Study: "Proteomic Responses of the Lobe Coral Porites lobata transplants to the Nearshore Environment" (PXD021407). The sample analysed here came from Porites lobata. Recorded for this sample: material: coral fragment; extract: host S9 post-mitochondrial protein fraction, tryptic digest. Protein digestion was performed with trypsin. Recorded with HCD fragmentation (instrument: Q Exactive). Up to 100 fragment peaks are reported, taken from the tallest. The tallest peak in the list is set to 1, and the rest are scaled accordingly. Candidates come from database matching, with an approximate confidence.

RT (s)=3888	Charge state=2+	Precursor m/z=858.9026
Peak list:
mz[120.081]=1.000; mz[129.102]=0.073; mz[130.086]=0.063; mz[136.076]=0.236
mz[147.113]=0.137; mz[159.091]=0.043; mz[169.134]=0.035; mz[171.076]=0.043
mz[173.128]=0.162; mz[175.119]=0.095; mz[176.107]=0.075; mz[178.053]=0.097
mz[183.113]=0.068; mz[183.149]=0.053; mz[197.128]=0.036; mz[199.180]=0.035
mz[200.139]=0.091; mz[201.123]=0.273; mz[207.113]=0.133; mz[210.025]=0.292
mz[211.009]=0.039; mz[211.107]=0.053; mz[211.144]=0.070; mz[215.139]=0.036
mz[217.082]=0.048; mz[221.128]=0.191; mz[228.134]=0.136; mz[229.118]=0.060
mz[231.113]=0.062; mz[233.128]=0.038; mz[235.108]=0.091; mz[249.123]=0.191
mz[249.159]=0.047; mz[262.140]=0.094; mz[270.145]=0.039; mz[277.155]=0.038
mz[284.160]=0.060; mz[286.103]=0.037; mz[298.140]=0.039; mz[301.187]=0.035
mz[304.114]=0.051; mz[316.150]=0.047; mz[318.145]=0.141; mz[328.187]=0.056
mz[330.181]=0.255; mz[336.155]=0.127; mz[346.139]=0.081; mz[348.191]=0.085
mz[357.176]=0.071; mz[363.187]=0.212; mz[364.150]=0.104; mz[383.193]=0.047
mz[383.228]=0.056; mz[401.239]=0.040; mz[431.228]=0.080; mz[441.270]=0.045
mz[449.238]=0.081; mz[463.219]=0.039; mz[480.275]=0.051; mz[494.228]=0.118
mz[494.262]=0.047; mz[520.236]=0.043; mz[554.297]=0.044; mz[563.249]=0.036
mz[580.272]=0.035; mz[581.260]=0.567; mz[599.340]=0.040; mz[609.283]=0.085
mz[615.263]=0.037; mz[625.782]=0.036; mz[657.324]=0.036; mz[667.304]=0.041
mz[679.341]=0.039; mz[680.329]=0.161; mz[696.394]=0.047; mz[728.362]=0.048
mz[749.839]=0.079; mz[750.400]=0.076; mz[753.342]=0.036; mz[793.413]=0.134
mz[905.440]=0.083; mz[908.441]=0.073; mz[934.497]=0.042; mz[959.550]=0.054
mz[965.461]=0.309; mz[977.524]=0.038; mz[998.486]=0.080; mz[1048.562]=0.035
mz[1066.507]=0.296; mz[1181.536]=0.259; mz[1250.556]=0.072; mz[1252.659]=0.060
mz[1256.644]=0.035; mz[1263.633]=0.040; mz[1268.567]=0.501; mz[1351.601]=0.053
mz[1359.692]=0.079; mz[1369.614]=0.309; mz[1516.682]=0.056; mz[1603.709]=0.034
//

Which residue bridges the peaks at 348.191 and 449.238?
Here the gap is 101.047, a match for threonine (T) with its residue mass of 101.048.

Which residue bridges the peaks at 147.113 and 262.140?
The two peaks differ by 115.027; this matches aspartate (D), residue mass 115.027.

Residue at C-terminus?
K (lysine).

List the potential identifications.
LSFTSDTGDLVSMTDK
Est. probability: 99%

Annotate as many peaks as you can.
120.081 immonium F, 129.102 y1-18, 130.086 y1-17, 147.113 y1, 173.128 a2, 183.113 b2-18, 201.123 b2, 207.113 int. SF-28, 217.082 int. DT, 221.128 int. FT-28, 229.118 int. DL, 231.113 int. FT-18, 235.108 int. SF, 249.123 int. FT, 262.140 y2, 286.103 int. TSD-18, 304.114 int. TSD, 318.145 int. SFT-18, 328.187 int. DLV, 330.181 b3-18, 336.155 int. SFT, 348.191 b3, 363.187 y3, 431.228 b4-18, 449.238 b4, 494.228 y4, 563.249 y5-18, 581.260 y5, 625.782 y12-18^2, 680.329 y6, 749.839 y14-18^2, 793.413 y7, 908.441 y8, 965.461 y9, 1066.507 y10, 1181.536 y11, 1250.556 y12-18, 1268.567 y12, 1351.601 y13-18, 1369.614 y13, 1516.682 y14, 1603.709 y15

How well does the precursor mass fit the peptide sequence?
Theoretical m/z 858.9035; mass error -1.0 ppm.

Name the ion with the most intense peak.
The signal at m/z 120.081 is annotated immonium F: the immonium ion of phenylalanine.

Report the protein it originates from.
alpha-mannosidase (PLOB_00007217, A0ABN8QKX6), residues 908 to 923.